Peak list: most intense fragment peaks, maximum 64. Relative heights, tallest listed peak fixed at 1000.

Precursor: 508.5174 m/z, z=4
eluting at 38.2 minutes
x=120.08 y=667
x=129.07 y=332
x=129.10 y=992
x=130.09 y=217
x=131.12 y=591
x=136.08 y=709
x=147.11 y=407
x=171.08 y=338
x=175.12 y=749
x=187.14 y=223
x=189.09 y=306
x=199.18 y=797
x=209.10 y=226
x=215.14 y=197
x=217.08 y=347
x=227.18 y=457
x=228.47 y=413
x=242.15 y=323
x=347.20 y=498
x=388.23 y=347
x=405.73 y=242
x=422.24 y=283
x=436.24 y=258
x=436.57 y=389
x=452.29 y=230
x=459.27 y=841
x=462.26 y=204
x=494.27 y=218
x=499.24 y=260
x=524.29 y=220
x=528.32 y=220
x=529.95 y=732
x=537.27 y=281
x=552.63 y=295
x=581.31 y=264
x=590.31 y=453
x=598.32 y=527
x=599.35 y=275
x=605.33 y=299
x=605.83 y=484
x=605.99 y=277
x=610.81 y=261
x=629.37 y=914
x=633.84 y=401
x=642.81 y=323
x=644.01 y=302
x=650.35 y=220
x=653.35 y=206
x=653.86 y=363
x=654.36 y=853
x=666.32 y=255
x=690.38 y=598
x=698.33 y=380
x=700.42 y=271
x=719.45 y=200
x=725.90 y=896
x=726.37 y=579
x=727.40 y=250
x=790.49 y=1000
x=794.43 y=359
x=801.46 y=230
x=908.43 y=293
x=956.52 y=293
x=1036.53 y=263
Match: TDAGVHALSNAAHLDVQRR
Assignment confidence: confident, 99%
Modifications: none | Formula: C84H139N31O28 | Theoretical neutral mass: 2030.0406 Da | Mass error: -0.0 ppm | Share of listed intensity explained: 21% | Backbone bonds with an ion: 9 of 18 | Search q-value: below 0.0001
Annotated peaks:
175.12  y_1+
462.26  y_7++
590.31  y_10++
633.84  y_11++
690.38  y_12++
725.90  y_13++
794.43  y_14++
529.95  y_14+++
644.01  y_18+++
217.08  b_2+
524.29  y_9-H2O++
189.09  a_2+

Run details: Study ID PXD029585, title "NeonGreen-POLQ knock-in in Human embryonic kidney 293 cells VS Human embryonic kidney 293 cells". Species of origin: Homo sapiens. Proteins were cut into peptides with trypsin. Instrument: Orbitrap Exploris 480; fragmentation: HCD.